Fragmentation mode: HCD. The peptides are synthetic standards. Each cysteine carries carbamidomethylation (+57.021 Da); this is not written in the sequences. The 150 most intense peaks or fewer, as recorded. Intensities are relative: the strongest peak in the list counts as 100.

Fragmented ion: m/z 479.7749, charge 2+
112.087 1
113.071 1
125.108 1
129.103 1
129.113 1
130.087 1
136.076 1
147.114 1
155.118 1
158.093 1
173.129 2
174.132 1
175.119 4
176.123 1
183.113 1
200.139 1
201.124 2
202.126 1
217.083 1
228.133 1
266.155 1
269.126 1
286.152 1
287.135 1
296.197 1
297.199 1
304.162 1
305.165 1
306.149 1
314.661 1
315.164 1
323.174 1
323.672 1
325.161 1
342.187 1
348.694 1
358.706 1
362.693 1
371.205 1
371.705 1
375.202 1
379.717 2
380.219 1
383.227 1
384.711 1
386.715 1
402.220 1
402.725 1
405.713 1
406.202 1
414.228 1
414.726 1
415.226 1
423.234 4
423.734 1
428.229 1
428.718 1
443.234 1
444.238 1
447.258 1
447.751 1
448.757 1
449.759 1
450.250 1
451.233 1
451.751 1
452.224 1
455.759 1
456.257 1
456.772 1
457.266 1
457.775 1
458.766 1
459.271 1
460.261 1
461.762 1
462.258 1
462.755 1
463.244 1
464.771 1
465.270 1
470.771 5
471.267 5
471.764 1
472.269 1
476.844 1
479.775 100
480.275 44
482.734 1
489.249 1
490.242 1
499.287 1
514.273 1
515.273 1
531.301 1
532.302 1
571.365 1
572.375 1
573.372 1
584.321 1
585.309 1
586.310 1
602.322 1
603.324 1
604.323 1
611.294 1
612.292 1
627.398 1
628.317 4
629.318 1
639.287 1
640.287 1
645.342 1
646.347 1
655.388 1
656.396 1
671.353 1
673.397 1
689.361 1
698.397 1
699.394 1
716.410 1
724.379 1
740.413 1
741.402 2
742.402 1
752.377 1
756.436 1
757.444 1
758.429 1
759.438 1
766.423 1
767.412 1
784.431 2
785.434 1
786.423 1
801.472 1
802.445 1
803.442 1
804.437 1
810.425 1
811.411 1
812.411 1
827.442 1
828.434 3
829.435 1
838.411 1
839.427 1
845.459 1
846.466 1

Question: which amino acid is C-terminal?
R, arginine.

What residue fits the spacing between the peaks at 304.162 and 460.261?
A residue mass of 156.101, that of arginine (R), matches the observed gap of 156.099.

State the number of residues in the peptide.
The peptide has 8 residues.

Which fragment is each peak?
ion	m/z
imm. R-NH3	112.087
imm. R	129.113
y1-NH3	158.093
a2	173.129
a2 isotope	174.132
y1	175.119
y1 isotope	176.123
b2-H2O	183.113
internal-IN-CO	200.139
b2	201.124
b2 isotope	202.126
internal-IN	228.133
y4^2+	266.155
y2-H2O	286.152
y2-NH3	287.135
b3-H2O	296.197
b3-H2O isotope	297.199
y2	304.162
y2 isotope	305.165
y5-NH3^2+	314.661
internal-SIN	315.164
y5^2+	323.174
y5^2+ isotope	323.672
internal-NAR	342.187
y6-NH3^2+	371.205
y6-NH3^2+ isotope	371.705
y6^2+	379.717
y6^2+ isotope	380.219
y7-H2O^2+	414.228
y7^2+	423.234
y7^2+ isotope	423.734
y3-NH3	443.234
y3-NH3 isotope	444.238
y3	460.261
parent-H2O^2+	470.771
parent^2+	479.775
parent^2+ isotope	480.275
b5	499.287
y4-NH3	514.273
y4-NH3 isotope	515.273
y4	531.301
y4 isotope	532.302
a6	627.398
y5-NH3	628.317
y5-NH3 isotope	629.318
y5	645.342
y5 isotope	646.347
b6	655.388
b6 isotope	656.396
y6-H2O	740.413
y6-NH3	741.402
y6-NH3 isotope	742.402
a7	756.436
a7 isotope	757.444
y6	758.429
y6 isotope	759.438
b7-H2O	766.423
b7-NH3	767.412
b7	784.431
b7 isotope	785.434
y7-H2O	827.442
y7-NH3	828.434
y7-NH3 isotope	829.435
y7	845.459
y7 isotope	846.466

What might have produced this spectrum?
LSINARER
Chance of being right: 99%
Other candidates: none in contention

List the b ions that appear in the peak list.
b2, b5, b6 and b7.

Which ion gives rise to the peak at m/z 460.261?
Ion: y3. m/z: 460.261. Corresponds to the last 3 residues (RER), charge 1+.